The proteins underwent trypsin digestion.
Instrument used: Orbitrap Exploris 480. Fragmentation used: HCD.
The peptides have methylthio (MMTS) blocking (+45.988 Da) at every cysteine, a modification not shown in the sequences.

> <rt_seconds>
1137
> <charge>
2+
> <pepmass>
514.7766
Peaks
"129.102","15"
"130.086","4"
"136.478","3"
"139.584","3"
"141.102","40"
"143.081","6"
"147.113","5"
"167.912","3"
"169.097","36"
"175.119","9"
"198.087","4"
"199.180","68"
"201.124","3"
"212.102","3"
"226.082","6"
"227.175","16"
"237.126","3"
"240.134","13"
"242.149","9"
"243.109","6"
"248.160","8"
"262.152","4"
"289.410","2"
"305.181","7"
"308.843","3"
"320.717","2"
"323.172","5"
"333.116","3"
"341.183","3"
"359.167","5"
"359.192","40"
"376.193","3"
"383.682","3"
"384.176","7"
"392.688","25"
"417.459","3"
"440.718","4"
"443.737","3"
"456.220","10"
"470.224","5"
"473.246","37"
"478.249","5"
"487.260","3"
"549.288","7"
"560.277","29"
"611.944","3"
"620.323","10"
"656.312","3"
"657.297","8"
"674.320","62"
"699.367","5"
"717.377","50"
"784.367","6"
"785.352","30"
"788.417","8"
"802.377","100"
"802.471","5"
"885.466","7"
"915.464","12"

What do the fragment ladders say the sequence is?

Precursor m/z 514.7766 at 2+ works out to 1027.539 Da neutral mass.

Starting from water plus a proton (19.018), the y series reads from the C-terminus:
y1 175.119: +156.101 = R
y2 262.152: +87.033 = S
y3 376.193: +114.041 = N
y4 473.246: +97.053 = P
y5 560.277: +87.031 = S
y6 674.320: +114.043 = N
y7 802.377: +128.057 = Q
y8 915.464: +113.087 = L/I
Spacing between the final y ion and MH+: 113.08 = L/I

The peptide in the match is IIQNSPNSR, at 1027.541 Da by calculation. The ladders do not distinguish L from I.

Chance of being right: 0.99
Interpreted peaks: y(1) at 175.119; y(2) at 262.152; y(3) at 376.193; y(4) at 473.246; y(4)(2+) at 237.126; y(5) at 560.277; y(6) at 674.320; y(7) at 802.377; y(8) at 915.464; b(2) at 227.175; y(3)-NH3 at 359.167; y(4)-NH3 at 456.220; y(6)-H2O at 656.312; y(6)-NH3 at 657.297; y(7)-H2O at 784.367; y(7)-NH3 at 785.352; y(7)-H2O(2+) at 392.688; a(2) at 199.180; internal-PN at 212.102; internal-IQ at 242.149; internal-QN at 243.109